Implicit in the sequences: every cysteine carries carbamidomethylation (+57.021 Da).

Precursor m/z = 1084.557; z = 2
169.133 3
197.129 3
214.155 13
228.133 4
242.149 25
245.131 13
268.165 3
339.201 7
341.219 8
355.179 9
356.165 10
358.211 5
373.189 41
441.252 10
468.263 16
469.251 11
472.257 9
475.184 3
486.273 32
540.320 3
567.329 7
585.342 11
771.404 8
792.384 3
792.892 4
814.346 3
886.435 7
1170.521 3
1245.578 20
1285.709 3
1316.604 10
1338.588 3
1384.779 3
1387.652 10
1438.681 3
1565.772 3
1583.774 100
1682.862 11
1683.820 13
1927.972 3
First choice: QIMIVPVAAPFDDYAYQVK (near certain, 99%)
Modified residues: none
Formula: C102H154N22O28S
Calculated monoisotopic mass: 2167.1024 Da
Matched intensity: 85%
Bonds covered: 9 of 18
From protein: threonine--tRNA ligase (NEZAVI_LOCUS11481, A0A9P0HIP2)
Protein positions: 677-695
Taxon: Nezara viridula
Order taken from the database: Q1-I2, P6-V7, P10-D12, Y14-K19
Peak labels:
* 169.13 = int(VP-CO)
* 197.13 = int(VP)
* 214.16 = a(2)
* 228.13 = int(QV)
* 242.15 = b(2)
* 245.13 = int(IM)
* 268.17 = int(PVA)
* 339.20 = int(PVAA)
* 355.18 = b(3)-H2O
* 356.17 = b(3)-NH3
* 373.19 = b(3)
* 441.25 = int(MIVP)
* 468.26 = b(4)-H2O
* 469.25 = b(4)-NH3
* 475.18 = int(PFDD)
* 486.27 = b(4)
* 567.33 = b(5)-H2O
* 585.34 = b(5)
* 771.40 = y(6)
* 792.38 = y(14)++
* 792.89 = y(14)++ 13C
* 886.44 = y(7)
* 1245.58 = y(10)
* 1316.60 = y(11)
* 1387.65 = y(12)
* 1565.77 = y(14)-H2O
* 1583.77 = y(14)

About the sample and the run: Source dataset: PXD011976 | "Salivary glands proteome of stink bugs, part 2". The sample analysed here came from Nezara viridula. The sample: material: salivary glands; sex and stage: mature female; extract: soluble protein extract, trypsin digest. Proteolytic enzyme: trypsin. The instrument in this experiment was Q Exactive Plus.